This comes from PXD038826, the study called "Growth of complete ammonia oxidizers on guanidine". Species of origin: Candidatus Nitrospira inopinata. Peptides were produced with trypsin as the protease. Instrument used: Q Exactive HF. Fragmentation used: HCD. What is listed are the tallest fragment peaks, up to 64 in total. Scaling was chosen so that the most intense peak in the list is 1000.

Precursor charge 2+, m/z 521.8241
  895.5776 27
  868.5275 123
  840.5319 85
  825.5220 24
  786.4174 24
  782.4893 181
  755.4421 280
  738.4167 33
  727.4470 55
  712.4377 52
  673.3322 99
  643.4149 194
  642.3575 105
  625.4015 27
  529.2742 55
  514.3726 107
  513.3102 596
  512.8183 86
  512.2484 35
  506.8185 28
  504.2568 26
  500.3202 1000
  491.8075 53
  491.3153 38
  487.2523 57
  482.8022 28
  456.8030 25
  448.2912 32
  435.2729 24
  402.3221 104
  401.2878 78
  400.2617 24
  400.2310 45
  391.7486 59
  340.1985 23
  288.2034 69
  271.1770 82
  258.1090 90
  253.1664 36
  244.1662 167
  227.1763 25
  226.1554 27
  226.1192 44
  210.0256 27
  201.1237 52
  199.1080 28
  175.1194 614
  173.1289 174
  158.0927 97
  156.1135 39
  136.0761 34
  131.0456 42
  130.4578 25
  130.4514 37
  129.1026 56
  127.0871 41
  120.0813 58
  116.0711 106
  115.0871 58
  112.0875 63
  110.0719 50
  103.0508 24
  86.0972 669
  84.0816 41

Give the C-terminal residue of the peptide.
It is arginine (R).

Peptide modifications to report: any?
Yes, specifically carbamylation on the N-terminus.

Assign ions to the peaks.
175.1194 is y_1; 288.2034 is y_2; 401.2878 is y_3; 514.3726 is y_4; 643.4149 is y_5; 400.2617 is y_6++; 456.8030 is y_7++; 131.0456 is b_1; 400.2310 is b_3; 529.2742 is b_4; 642.3575 is b_5; 755.4421 is b_6; 868.5275 is b_7; 158.0927 is y_1-NH3; 271.1770 is y_2-NH3; 625.4015 is y_5-H2O; 782.4893 is y_6-NH3; 391.7486 is y_6-NH3++; 895.5776 is y_7-NH3; 448.2912 is y_7-NH3++; 226.1192 is b_2-H2O; 512.2484 is b_4-NH3; 738.4167 is b_6-NH3; 103.0508 is a_1; 727.4470 is a_6; 840.5319 is a_7; 512.8183 is parent-H2O++; 513.3102 is parent-NH3++; 227.1763 is int LL; 86.0972 is imm L/I; 112.0875 is imm R-NH3

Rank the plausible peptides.
#1 [Carbamyl]-SIRELLIR [0.90]

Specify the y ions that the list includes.
y1, y2, y3, y4, y5, y6 and y7.

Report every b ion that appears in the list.
b1, b3, b4, b5, b6 and b7.

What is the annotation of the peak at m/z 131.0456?
What appears at m/z 131.0456 is b_1, namely the first residue (S), charge 1+.